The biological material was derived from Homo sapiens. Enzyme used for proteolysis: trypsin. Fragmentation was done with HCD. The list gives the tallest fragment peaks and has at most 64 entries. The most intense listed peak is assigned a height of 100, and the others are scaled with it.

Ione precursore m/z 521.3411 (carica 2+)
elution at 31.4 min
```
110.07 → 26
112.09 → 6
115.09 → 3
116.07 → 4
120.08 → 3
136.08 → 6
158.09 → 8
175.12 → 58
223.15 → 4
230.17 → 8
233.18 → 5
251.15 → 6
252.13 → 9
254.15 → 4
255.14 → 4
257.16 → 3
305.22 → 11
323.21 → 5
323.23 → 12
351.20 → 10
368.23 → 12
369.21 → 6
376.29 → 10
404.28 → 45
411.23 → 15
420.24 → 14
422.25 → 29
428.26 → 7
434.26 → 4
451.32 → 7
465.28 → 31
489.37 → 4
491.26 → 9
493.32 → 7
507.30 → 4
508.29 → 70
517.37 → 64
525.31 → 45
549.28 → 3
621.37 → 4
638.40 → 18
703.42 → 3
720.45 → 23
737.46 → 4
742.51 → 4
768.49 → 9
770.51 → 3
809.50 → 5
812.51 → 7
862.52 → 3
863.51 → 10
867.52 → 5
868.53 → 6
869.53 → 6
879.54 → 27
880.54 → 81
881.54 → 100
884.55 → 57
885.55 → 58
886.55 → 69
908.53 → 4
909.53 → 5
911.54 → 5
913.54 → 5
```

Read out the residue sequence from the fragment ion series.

The uncharged mass of the precursor at m/z 521.3411 (2+) is 1040.668 Da.

y-ion ladder, read starting at the C-terminus, from H2O plus a proton (19.018):
y1 175.12: +156.10 = R
y(n) 428.26: +253.14 = possibly P + R (order not shown)
y(n) 525.31: +97.05 = P
y(n) 638.40: +113.09 = L/I
Whole peptide (MH+) minus the last y ion: 403.27 = V with the terminal +304.21

The b ions, taken from the N-terminus, build up from a proton (1.007):
b1 404.28: +403.27 = V with the terminal +304.21
b2 517.37: +113.09 = L/I
b(n) 768.49: +251.12 = possibly H + N (order not shown)
Subtracting water and the last b ion from MH+: 255.17 = possibly R + V (order not shown)

Across the two ladders, b 768.49 to the complement of y 428.26: 154.07 = possibly G + P (order not shown)
Across the two ladders, b 768.49 to the complement of y 175.12: 99.07 = V

These singly charged ions give only part of the sequence: [TMTpro]-VLP<154.07>VR. Leu and Ile weigh the same, so both are written L.

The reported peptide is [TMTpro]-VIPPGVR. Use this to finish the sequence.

Gap 154.07 -> PG (154.074)
The whole peptide comes to 1040.667 Da, against 1040.668 measured.

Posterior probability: 0.98
What each peak is: 175.12 (y1) | 428.26 (y4) | 525.31 (y5) | 638.40 (y6) | 404.28 (b1) | 517.37 (b2) | 768.49 (b5) | 158.09 (y1-NH3) | 257.16 (y2-NH3) | 411.23 (y4-NH3) | 508.29 (y5-NH3) | 621.37 (y6-NH3) | 376.29 (a1) | 489.37 (a2) | 252.13 (PPG internal) | 254.15 (PGV internal) | 351.20 (PPGV internal) | 112.09 (imm. R-NH3) | 305.22 (whole tag)